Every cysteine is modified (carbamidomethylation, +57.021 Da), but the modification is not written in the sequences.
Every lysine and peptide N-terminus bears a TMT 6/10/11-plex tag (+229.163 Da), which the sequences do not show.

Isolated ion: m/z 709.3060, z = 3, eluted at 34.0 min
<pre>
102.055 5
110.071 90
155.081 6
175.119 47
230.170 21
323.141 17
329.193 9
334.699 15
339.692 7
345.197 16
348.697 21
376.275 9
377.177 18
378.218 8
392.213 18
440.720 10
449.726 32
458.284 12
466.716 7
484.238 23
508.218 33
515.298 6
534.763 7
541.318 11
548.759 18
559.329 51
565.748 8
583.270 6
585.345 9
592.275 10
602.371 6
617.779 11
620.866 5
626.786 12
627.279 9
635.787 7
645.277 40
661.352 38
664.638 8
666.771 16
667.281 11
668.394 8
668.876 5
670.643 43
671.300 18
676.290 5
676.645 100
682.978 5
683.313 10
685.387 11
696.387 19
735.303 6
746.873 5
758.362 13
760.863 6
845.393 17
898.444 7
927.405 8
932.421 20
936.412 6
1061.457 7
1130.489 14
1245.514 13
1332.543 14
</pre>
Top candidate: DLTHSDS(+79.97)ESSLHMSDR (confident, 99%)
Formula: C79[13C]4H134N24[15N]O36PS | Calculated monoisotopic mass: 2124.8986 Da | Bonds covered: 14 of 15 | Species: Mus musculus | Measured neutral mass: 2124.896 Da
Annotated peaks:
y1: 175.119
y3: 377.177
y4: 508.218
y5: 645.277
y5^2: 323.141
y6: 758.362
y7: 845.393
y8: 932.421
y8^2: 466.716
y9: 1061.457
b1: 345.197
b2: 458.284
b3: 559.329
b4: 696.387
b4^2: 348.697
b5^2: 392.213
b6: 898.444
b6^2: 449.726
y10-98: 1130.489
y10-98^2: 565.748
y11-98: 1245.514
y12-98: 1332.543
y12-98^2: 666.771
y13-98^2: 735.303
b3-18: 541.318
b4-18^2: 339.692
b6-18^2: 440.720
b7-98^2: 484.238
b8-98^2: 548.759
b9-98^2: 592.275
b10-98^2: 635.787
b12-98^2: 760.863
b15-98^2: 927.405
a4: 668.394
prec-98^3: 676.645
E immonium: 102.055
H immonium: 110.071
whole tag: 230.170

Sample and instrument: This sample is of Mus musculus origin. Sample details: material: liver; extract: phosphopeptides (IMAC enrichment). Enzyme used for proteolysis: trypsin. Instrument and fragmentation method: Q Exactive Plus, HCD.